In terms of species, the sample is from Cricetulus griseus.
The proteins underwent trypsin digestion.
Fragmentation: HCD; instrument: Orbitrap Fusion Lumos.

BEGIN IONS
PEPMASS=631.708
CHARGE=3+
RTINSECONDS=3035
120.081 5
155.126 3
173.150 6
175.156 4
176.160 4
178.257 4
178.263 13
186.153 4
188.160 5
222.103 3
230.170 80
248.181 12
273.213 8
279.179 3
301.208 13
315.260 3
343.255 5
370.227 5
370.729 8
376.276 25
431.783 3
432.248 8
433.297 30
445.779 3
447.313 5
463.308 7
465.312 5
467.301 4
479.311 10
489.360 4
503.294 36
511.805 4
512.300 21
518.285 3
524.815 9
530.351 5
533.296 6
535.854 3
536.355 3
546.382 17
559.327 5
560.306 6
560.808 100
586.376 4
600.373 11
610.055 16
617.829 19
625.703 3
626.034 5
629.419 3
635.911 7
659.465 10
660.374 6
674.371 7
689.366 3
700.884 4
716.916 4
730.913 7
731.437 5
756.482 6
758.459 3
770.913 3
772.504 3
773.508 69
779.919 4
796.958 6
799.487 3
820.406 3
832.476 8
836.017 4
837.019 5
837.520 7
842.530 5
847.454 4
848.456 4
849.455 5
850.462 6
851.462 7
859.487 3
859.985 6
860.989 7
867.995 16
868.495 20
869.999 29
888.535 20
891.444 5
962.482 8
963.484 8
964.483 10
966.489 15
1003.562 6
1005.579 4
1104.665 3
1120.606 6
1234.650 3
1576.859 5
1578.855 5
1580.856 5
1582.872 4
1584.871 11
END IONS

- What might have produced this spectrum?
  * [TMT6plex]-AMTK[TMT6plex]DN[Deamidated]NLLGK[TMT6plex] (confidence 99%)

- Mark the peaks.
  230.170: cleaved tag
273.213: a1
301.208: b1
376.276: y1
432.248: b2
433.297: y2
445.779: b4 2+
503.294: b5 2+
533.296: b3
546.382: y3
560.808: b6 2+
617.829: b7 2+
625.703: precursor-H2O 3+
626.034: precursor-NH3 3+
659.465: y4
674.371: b8 2+
689.366: internal TK[TMT6plex]DN[Deamidated]
730.913: b9 2+
731.437: y9 2+
756.482: y5-NH3
773.508: y5
796.958: y10 2+
888.535: y6
1003.562: y7
1005.579: b5
1120.606: b6
1234.650: b7

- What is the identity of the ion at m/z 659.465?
  What appears at m/z 659.465 is y4, namely the last 4 residues (LLGK), charge 1+.